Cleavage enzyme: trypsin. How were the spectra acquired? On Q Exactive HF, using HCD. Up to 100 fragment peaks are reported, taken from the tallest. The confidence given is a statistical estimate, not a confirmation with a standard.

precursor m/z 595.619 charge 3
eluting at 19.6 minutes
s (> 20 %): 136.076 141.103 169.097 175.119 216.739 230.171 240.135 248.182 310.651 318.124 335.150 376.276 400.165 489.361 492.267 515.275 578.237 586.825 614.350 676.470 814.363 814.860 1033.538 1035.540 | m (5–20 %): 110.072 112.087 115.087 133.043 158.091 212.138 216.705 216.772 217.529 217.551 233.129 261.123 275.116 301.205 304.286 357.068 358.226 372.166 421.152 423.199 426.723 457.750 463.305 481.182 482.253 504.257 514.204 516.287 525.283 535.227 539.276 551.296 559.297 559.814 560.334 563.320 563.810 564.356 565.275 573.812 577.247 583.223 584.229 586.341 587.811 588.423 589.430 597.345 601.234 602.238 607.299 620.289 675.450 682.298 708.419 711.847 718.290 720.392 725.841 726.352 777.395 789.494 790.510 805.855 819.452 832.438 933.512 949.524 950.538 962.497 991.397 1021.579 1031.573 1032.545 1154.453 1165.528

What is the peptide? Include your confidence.
[TMT6plex]-GNNVYC[Carbamidomethyl]LDREC[Carbamidomethyl]R
Assignment confidence: secure, 99%
Competing matches: nothing close

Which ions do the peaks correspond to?
112.087 [imm R-NH3], 133.043 [imm C(cam)], 136.076 [imm Y], 158.091 [y1-NH3+], 175.119 [y1+], 230.171 [intact tag], 310.651 [y4++], 318.124 [y2-NH3+], 335.150 [y2+], 515.275 [b3+], 577.247 [y8-H2O++], 614.350 [b4+], 620.289 [y4+], 718.290 [y5-NH3+], 725.841 [b10++], 777.395 [b5+], 805.855 [b11++], 991.397 [y7-NH3+], 1154.453 [y8-NH3+], 1165.528 [b8+]

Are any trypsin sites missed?
The enzyme failed to cut after R9, giving a count of 1.

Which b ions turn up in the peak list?
b3, b4, b5, b8, b10 and b11.

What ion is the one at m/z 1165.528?
Ion b8+ is the peak at m/z 1165.528: the first 8 residues (GNNVYCLD), charge 1+.